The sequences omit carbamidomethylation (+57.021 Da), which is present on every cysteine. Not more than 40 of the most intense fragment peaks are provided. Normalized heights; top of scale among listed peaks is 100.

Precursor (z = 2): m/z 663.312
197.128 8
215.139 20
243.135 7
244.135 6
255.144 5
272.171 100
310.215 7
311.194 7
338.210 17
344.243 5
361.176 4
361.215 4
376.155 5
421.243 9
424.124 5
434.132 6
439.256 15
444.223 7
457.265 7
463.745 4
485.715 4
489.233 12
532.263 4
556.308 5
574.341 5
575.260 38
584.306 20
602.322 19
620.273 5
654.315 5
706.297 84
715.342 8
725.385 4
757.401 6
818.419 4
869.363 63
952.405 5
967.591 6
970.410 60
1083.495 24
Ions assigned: 272.171 [y(2)]; 706.297 [y(6)]; 869.363 [y(7)]; 970.410 [y(8)]; 575.260 [y(5)]; 1083.495 [y(9)]; 215.139 [a(2)]; 602.322 [b(5)-H2O]; 338.210 [b(3)-H2O]; 439.256 [b(4)-H2O]; 243.135 [b(2)]; 444.223 [y(4)]; 457.265 [b(4)]; 952.405 [y(8)-H2O]; 255.144 [y(2)-NH3]; 654.315 [prec-H2O^2]
Putative peptide: ELLTYMMGDPR (99%)
Mods: none | Molecular formula: C57H92N14O18S2 | Theoretical neutral mass: 1324.6155 Da | Intensity explained: 75% | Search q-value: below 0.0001 | Protein: Phosphate-specific transport system accessory protein PhoU homolog (phoU, B8GYG5)

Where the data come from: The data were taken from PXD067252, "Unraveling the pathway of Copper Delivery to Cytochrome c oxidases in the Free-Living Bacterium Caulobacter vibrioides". Organism of origin: Caulobacter vibrioides NA1000. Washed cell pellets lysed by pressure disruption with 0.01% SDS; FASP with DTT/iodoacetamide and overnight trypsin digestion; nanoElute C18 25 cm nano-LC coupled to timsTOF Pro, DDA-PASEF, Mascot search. Recorded for this sample: strain: NA1000; material: whole cells. Protease used: trypsin. Spectrometer: timsTOF Pro.